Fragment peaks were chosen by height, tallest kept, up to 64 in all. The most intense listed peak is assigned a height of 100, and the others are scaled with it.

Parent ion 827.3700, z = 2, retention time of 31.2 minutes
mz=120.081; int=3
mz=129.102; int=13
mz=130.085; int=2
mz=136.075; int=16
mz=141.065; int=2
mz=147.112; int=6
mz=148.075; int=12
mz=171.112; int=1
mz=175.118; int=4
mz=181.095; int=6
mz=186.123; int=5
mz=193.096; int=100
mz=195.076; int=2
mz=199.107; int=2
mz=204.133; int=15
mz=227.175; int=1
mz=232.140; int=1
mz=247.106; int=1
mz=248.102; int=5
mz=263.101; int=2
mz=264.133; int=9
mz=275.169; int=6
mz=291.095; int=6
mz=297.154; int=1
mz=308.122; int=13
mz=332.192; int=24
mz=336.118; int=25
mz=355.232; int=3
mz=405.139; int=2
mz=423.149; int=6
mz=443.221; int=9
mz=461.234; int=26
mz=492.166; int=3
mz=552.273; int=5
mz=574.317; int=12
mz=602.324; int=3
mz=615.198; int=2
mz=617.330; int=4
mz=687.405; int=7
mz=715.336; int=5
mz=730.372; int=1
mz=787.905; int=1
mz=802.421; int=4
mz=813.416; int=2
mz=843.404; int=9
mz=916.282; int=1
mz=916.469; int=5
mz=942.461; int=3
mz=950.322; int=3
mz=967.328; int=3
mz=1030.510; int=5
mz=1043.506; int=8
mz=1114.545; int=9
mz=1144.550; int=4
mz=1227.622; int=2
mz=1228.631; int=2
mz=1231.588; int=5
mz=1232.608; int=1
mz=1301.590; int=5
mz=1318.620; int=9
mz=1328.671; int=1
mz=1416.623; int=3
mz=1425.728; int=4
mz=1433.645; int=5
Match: (+57.02)-YDSSNNNDLIEGAGK
How sure: 0.75
Lower-ranked matches: -
Measured neutral mass: 1652.725 Da
Annotation: 129.102 [y1-H2O], 130.085 [y1-NH3], 136.075 [immonium Y], 147.112 [y1], 186.123 [y2-H2O], 193.096 [a1], 204.133 [y2], 227.175 [int LI], 275.169 [y3], 308.122 [a2], 332.192 [y4], 336.118 [b2], 405.139 [b3-H2O], 423.149 [b3], 443.221 [y5-H2O], 461.234 [y5], 492.166 [b4-H2O], 574.317 [y6], 687.405 [y7], 802.421 [y8], 916.469 [y9], 967.328 [b8], 1030.510 [y10], 1144.550 [y11], 1231.588 [y12], 1301.590 [y13-NH3], 1318.620 [y13], 1416.623 [y14-NH3], 1433.645 [y14]

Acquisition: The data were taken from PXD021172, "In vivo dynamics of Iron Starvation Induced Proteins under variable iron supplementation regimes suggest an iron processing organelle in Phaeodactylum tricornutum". The sample derives from Phaeodactylum tricornutum. The sample: material: cells. The protein sample was treated with trypsin for digestion. Measured on Q Exactive Plus.